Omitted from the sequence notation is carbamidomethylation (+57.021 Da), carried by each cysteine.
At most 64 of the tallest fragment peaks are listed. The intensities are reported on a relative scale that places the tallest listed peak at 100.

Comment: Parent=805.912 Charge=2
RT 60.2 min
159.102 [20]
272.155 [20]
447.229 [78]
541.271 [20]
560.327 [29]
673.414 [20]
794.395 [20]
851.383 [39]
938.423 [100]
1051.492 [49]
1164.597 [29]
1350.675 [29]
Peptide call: IFWLLSGSDSQTTR
Match confidence: 0.90
Formula: C72H111N19O23; Intensity explained: 65%; Protein's organism: Mus musculus
Peak labels: y9 938.423 | y10 1051.492 | y8 851.383 | b4 560.327 | y11 1164.597 | y12 1350.675 | b5 673.414

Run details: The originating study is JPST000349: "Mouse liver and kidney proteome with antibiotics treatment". Sample origin: Mus musculus. The sample was digested using trypsin. Instrument of acquisition: TripleTOF 5600.